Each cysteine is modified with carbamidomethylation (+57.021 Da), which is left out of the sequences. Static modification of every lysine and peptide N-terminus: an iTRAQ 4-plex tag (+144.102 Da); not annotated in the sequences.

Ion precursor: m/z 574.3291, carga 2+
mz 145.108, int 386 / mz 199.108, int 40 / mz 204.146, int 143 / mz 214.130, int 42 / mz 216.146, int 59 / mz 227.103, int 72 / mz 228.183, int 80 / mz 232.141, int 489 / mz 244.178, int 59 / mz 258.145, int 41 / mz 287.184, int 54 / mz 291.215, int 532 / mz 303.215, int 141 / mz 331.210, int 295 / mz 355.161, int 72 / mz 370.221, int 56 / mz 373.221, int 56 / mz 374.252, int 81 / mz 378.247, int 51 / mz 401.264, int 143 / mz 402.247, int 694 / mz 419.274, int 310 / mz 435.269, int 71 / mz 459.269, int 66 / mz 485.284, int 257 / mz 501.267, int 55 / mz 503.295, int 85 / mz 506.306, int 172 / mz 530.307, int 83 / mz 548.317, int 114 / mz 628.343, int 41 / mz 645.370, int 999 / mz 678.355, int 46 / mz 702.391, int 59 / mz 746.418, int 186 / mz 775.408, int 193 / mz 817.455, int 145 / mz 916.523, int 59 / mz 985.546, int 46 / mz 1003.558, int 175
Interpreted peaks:
291.215 y1
419.274 y2
548.317 y3
645.370 y4
746.418 y5
817.455 y6
916.523 y7
232.141 b1
331.210 b2
402.247 b3
503.295 b4
401.264 y2-H2O
530.307 y3-H2O
628.343 y4-NH3
485.284 b4-H2O
204.146 a1
303.215 a2
374.252 a3
199.108 int TP
227.103 int PE
355.161 int PEQ
145.108 intact tag
Match: SVATPEQK
Estimated probability: 0.99
Modifications: only the fixed ones; Molecular formula: C44[13C]6H86N12[15N]2O16; Calculated monoisotopic mass: 1146.6488 Da; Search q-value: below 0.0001; From protein: Glutathione hydrolase 1 proenzyme (Ggt1, Q60928); Position in protein: 301-308; Measured neutral mass: 1146.644 Da; Order not fixed by the main ion series: none

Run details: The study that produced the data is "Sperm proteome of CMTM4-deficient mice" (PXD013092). The origin of the sample is Mus musculus. Recorded for this sample: material: sperm; itraq mix: Cmtm4 knockout and wild type. Proteins were subjected to digestion with trypsin. The measurements were made on Q Exactive.